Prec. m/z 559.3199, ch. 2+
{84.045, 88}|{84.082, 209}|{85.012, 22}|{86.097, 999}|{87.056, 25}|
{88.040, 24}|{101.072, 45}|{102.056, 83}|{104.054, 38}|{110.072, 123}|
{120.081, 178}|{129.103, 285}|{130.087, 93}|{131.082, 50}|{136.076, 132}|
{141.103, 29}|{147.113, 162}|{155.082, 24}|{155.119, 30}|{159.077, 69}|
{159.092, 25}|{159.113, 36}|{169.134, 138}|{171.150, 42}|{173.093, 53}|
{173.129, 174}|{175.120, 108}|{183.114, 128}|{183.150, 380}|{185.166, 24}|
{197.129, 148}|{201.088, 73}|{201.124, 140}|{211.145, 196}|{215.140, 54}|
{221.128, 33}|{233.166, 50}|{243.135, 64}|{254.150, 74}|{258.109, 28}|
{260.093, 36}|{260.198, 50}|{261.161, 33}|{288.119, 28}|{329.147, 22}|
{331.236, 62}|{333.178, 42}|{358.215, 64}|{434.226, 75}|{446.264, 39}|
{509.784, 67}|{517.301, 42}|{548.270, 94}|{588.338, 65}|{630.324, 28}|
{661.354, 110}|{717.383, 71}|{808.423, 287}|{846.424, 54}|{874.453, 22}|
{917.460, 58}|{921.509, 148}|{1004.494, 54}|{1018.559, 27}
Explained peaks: 84.045 [imm. E-H2O]; 84.082 [imm. K-NH3]; 86.097 [imm. L/I]; 87.056 [imm. N]; 102.056 [imm. E]; 120.081 [imm. F]; 129.103 [y1-H2O]; 130.087 [y1-NH3]; 131.082 [int. TG-CO]; 147.113 [y1]; 159.077 [int. TG]; 169.134 [a2]; 183.150 [int. PL-CO]; 197.129 [b2]; 211.145 [int. PL]; 233.166 [int. LF-CO]; 261.161 [int. LF]; 288.119 [int. TGE]; 333.178 [y3]; 358.215 [int. PLF]; 434.226 [y4]; 509.784 [y9^2]; 548.270 [y5]; 661.354 [y6]; 808.423 [y7]; 921.509 [y8]; 1018.559 [y9]
Best hit: VPLFINTGEK
How sure: 99%
Precursor error: +6.6 ppm
Share of listed intensity explained: 66%
Bonds covered: 8 of 9
Observed mass: 1116.625 Da

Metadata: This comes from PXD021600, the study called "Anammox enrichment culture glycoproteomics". The study's record names Candidatus Kuenenia stuttgartensis and Candidatus Brocadia sapporoensis. Sample conditions: material: enrichment culture biomass. Cleaved with trypsin. MS/MS on Q Exactive, fragmentation by HCD.